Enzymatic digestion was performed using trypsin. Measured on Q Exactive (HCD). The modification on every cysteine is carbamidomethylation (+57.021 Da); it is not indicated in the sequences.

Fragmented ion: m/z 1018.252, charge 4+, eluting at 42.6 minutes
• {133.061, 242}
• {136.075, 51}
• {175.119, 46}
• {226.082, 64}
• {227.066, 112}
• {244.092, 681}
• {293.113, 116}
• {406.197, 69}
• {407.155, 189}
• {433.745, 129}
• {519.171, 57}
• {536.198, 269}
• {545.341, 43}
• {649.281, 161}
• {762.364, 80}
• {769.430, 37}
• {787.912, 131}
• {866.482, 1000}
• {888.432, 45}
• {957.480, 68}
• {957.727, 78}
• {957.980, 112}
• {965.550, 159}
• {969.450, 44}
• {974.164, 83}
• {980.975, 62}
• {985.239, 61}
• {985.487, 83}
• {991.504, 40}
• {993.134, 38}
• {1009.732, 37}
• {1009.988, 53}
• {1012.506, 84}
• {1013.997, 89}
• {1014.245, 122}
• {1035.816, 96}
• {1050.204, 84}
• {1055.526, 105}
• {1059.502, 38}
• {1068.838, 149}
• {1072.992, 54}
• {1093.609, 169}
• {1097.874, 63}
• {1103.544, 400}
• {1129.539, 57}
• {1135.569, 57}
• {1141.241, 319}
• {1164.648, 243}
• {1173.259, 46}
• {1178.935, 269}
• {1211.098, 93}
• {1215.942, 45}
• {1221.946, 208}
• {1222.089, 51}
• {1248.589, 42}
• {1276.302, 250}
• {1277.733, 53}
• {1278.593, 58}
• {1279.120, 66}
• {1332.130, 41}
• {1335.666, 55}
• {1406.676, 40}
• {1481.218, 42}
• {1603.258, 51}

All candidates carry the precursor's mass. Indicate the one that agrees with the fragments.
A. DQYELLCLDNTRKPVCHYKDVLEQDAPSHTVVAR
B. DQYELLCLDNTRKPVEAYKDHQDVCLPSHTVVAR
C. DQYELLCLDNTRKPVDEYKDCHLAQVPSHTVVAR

Answer: C
How many b and y ions match? 20 for A, 20 for B and 31 for C.

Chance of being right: 99%
Assigned peaks: y8 (866.482), b2 (244.092), y28³⁺ (1103.544), y29³⁺ (1141.241), y30³⁺ (1178.935), b4 (536.198), y32³⁺ (1276.302), y11 (1164.648), y31³⁺ (1221.946), b3 (407.155), y10 (1093.609), b5 (649.281), y9 (965.550), b26³⁺ (1068.838), y14²⁺ (787.912), y8²⁺ (433.745), parent-NH3⁴⁺ iso1 (1014.245), internal YE (293.113), y32⁴⁺ iso2 (957.980), b2-NH3 (227.066), y18²⁺ (1055.526), b25³⁺ (1035.816), y21²⁺ (1211.098), parent-NH3⁴⁺ (1013.997), y27³⁺ (1050.204), y26³⁺ (1012.506), y25³⁺ (974.164), b6 (762.364), y32⁴⁺ iso1 (957.727), internal YEL (406.197), y32⁴⁺ (957.480), b2-H2O (226.082), b16²⁺ (980.975), b4-NH3 (519.171), y12 (1277.733), imm. Y (136.075), y1 (175.119), b23³⁺ (969.450), y5 (545.341), b20²⁺ (1248.589), b24³⁺ (993.134), y7 (769.430)